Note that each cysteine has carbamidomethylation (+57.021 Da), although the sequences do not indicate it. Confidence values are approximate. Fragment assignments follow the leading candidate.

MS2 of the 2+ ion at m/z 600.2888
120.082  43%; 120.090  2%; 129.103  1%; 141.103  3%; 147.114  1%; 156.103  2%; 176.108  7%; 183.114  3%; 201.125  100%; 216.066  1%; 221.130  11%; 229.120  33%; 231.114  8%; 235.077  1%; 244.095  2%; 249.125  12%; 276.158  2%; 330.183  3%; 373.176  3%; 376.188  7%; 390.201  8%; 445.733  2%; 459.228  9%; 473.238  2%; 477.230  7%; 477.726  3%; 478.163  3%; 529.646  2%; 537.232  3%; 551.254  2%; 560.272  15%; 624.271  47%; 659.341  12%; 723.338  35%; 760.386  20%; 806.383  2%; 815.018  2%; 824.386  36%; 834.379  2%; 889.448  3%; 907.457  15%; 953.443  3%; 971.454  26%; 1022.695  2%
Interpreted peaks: immonium F 120.082, y1-H2O 129.103, y1 147.114, a2 201.125, int(FT-CO) 221.130, b2 229.120, int(FT-H2O) 231.114, int(SM(ox)) 235.077, int(NE) 244.095, int(FT) 249.125, y2 276.158, y3-NH3 373.176, b3 376.188, y3 390.201, b4-H2O 459.228, y4-CH4SO 473.238, b4 477.230, y8-NH3++ 477.726, int(SM(ox)NE) 478.163, y4 537.232, y5-CH4SO 560.272, y5 624.271, y6-CH4SO 659.341, y6 723.338, y7-CH4SO 760.386, y7-H2O 806.383, y7 824.386, y8-CH4SO 907.457, y8-H2O 953.443, y8 971.454
Best match: DIFTVSM(ox)NEK
Match confidence: 0.99
Chemical formula: C51H82N12O19S; Calculated monoisotopic mass: 1198.5540 Da; Intensity explained: 93%; Source protein: Sulfotransferase 4A1 (SULT4A1, Q9BR01); Location: 255-264; Organism: Homo sapiens; Precursor neutral mass: 1198.563 Da

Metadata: Sample from Homo sapiens. The proteins had been digested by trypsin. Fragment ions were generated by HCD.